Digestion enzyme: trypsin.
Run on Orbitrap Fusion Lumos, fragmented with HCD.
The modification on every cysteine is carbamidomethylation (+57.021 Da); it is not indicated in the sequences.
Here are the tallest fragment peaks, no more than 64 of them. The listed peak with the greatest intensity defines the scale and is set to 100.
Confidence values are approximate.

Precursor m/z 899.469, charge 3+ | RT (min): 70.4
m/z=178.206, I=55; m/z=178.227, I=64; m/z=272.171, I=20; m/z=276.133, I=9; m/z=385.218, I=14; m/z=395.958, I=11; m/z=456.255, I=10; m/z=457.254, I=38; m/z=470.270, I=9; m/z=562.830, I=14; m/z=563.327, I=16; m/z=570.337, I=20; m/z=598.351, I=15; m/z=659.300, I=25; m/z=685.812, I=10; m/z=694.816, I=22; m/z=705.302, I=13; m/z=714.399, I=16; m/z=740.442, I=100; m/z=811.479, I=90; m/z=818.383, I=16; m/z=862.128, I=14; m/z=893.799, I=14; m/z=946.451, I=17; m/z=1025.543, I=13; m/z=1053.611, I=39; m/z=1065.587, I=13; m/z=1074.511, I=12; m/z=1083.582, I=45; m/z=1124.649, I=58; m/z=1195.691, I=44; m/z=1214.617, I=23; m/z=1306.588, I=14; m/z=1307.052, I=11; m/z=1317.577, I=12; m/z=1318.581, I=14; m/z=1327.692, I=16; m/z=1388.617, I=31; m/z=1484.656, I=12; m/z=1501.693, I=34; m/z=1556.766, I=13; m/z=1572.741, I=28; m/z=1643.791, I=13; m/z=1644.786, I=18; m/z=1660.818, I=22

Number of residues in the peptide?
Residues: 23.

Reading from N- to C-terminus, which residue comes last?
R = arginine.

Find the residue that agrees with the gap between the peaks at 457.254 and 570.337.
The spacing comes out at 113.083. That corresponds to leucine or isoleucine (L/I), residue mass 113.084.

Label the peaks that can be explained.
740.442: y7, 811.479: y8, 1124.649: y10, 1195.691: y11, 1053.611: y9, 457.254: y4, 1501.693: b12, 1388.617: b11, 1572.741: b13, 659.300: b10 2+, 694.816: b11 2+, 272.171: y2, 570.337: y5, 1644.786: b14 M+1, 946.451: b7, 563.327: y10 2+ M+1, 818.383: b6, 598.351: y11 2+, 893.799: precursor-NH3 3+, 1318.581: b10 M+1, 385.218: int. AAK[+114.0429], 562.830: y10 2+, 705.302: b5, 1643.791: b14, 1317.577: b10, 1484.656: b12-NH3, 1074.511: b8, 685.812: b11-H2O 2+, 456.255: int. AAK[+114.0429]A, 276.133: b2

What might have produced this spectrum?
FQEYHIQQNEALAAK[+114.0429]AGLLGQPR [confident]

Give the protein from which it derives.
Mitochondrial import inner membrane translocase subunit Tim9 (TIMM9, Q9Y5J7), residues 67 to 89.